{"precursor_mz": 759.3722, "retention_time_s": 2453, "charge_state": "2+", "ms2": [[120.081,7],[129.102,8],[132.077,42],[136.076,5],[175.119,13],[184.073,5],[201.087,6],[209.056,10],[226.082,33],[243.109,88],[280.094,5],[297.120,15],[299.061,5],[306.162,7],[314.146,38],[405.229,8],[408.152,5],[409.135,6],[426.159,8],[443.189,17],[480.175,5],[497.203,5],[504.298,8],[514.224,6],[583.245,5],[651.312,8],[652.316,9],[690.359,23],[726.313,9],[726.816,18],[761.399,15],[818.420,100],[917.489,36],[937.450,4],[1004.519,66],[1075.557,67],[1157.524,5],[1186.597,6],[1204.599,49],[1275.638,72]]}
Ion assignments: {"y1 +R": 175.119, "y2 +M": 306.162, "y3 +V": 405.229, "y4 +V": 504.298, "y6 +GE": 690.359, "y7 +A": 761.399, "y8 +G": 818.420, "y9 +V": 917.489, "y10 +S": 1004.519, "y11 +A": 1075.557, "y12 +E": 1204.599, "y13 +A": 1275.638, "b2 +NQ": 243.109, "b3 +A": 314.146, "b4 +E": 443.189, "b5 +A": 514.224, "y12-H2O": 1186.597, "b2-NH3": 226.082, "b3-NH3": 297.120, "b4-NH3": 426.159, "b5-NH3": 497.203, "b6-H2O": 583.245, "int AE": 201.087}
First choice: NQAEASVGAGEVVMR
P(correct): 99%
Chemical formula: C61H104N20O23S | Monoisotopic mass: 1516.7304 Da | Matched intensity: 82% | Cleavages seen: 12 of 14 | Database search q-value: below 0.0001 | Measured neutral mass: 1516.730 Da

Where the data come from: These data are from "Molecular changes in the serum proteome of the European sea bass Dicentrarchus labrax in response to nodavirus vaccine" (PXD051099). The specimen is from Dicentrarchus labrax. The peptides result from digestion with trypsin. Instrument = Orbitrap Exploris 480.